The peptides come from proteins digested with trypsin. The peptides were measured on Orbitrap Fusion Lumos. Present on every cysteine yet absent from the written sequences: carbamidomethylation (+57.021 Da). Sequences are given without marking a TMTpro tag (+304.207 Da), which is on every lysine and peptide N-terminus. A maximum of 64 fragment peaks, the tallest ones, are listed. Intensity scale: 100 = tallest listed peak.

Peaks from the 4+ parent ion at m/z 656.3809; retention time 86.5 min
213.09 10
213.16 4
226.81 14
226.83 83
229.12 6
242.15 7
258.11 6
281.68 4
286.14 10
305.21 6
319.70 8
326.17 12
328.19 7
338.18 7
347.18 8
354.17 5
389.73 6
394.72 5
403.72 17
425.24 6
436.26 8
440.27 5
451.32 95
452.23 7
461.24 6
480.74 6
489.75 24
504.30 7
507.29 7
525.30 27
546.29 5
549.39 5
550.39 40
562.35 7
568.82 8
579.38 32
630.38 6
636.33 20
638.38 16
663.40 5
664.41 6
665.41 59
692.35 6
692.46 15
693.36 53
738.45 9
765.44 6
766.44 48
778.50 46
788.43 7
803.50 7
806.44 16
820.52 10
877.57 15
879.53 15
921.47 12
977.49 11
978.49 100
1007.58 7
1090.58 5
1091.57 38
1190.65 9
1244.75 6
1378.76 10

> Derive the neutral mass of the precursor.
The m/z less the proton mass (1.00728), all multiplied by 4, is 2621.494 Da.

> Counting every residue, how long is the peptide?
17 residues in total.

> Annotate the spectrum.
{"451.32": "y1", "579.38": "y2", "692.46": "y3", "820.52": "y4", "1244.75": "y8", "525.30": "b2", "638.38": "b3", "766.44": "b4", "879.53": "b5", "1007.58": "b6", "1378.76": "b9", "562.35": "y2-NH3", "281.68": "y2-NH3 2+", "803.50": "y4-NH3", "507.29": "b2-H2O", "738.45": "a4", "326.17": "internal-PDL", "328.19": "internal-DLV", "425.24": "internal-PDLV", "305.21": "whole tag"}

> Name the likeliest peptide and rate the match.
GYLQIQELEPDLVQIQK
Reliability: 99%

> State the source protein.
Flavodoxin-like fold domain-containing protein (Bd3715, Q6MH45), residues 52 to 68.

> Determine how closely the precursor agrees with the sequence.
Computed m/z 656.3804, giving +0.7 ppm error.

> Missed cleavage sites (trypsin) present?
None.